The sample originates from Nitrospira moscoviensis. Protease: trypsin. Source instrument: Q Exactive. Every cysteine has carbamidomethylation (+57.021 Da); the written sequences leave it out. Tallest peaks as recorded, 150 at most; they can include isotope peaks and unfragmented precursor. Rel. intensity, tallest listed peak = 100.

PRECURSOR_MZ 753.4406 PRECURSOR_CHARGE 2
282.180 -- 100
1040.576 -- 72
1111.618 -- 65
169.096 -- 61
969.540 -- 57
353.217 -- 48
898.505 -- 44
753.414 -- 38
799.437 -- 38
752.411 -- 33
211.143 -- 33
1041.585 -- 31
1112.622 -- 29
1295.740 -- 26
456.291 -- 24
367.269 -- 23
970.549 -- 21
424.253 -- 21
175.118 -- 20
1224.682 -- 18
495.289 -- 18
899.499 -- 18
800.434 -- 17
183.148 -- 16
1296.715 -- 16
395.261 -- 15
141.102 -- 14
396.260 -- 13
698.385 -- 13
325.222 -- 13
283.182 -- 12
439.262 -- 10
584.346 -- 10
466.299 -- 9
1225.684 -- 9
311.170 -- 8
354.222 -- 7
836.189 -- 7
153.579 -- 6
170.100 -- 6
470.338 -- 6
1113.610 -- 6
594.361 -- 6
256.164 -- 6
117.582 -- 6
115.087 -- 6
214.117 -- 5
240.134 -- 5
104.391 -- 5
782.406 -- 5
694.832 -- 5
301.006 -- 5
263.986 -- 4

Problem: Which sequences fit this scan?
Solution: {"IPALAAAVTNQPAIR": 0.99}

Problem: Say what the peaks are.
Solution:
  282.180 b(3)
  1040.576 y(10)
  1111.618 y(11)
  169.096 PA internal
  969.540 y(9)
  353.217 PALA internal
  898.505 y(8)
  799.437 y(7)
  211.143 b(2)
  1041.585 y(10) M+1
  1112.622 y(11) M+1
  1295.740 y(13)
  456.291 y(4)
  367.269 a(4)
  970.549 y(9) M+1
  424.253 PALAA internal
  175.118 y(1)
  1224.682 y(12)
  495.289 PALAAA internal
  800.434 y(7) M+1
  183.148 a(2)
  395.261 b(4)
  141.102 PA-CO internal
  698.385 y(6)
  283.182 b(3) M+1
  439.262 y(4)-NH3
  584.346 y(5)
  466.299 b(5)
  1225.684 y(12) M+1
  354.222 PALA internal M+1
  170.100 PA internal M+1
  256.164 ALA internal
  214.117 AAA internal
  782.406 y(7)-NH3

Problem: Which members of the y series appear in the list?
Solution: y1, y4, y5, y6, y7, y8, y9, y10, y11, y12 and y13.